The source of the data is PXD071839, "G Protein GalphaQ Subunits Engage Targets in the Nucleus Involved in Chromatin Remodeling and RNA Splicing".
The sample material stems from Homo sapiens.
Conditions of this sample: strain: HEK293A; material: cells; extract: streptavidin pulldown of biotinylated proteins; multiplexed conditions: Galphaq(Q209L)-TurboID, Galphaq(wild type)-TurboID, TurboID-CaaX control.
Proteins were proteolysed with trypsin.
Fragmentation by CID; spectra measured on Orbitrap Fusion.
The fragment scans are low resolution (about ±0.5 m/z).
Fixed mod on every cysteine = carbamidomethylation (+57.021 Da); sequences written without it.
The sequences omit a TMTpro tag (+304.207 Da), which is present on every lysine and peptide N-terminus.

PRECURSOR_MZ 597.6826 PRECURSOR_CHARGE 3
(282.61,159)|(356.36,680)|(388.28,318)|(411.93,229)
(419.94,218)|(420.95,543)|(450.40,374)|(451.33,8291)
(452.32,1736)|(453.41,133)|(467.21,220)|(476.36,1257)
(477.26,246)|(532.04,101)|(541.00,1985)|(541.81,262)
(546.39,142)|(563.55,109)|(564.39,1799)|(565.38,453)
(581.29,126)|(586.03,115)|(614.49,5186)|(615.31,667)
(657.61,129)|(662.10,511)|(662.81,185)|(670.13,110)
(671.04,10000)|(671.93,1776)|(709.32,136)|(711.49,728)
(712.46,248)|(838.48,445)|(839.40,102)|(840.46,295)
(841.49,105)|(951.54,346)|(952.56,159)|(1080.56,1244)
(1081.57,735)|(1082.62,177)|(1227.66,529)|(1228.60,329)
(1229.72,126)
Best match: DGSFLQQFLK (99%)
Mods: only the fixed ones
Matched intensity: 76%
Cleavages seen: 4 of 9
Source protein: SURP and G-patch domain-containing protein 1 (SUGP1, Q8IWZ8)
Species: Homo sapiens
Neutral mass: 1790.026 Da
Order not fixed by the main ion series: D1-Q6
Assigned peaks:
b9++	671.04
y1	451.33
y7++ or b8++	614.49
y6++ or b7++	541.00
y2	564.39
y1 M+1	452.32
b7	1080.56
b7 M+1	1081.57
y3	711.49
b9-H2O++	662.10
y2 M+1	565.38
y3 M+1	712.46
b6	952.56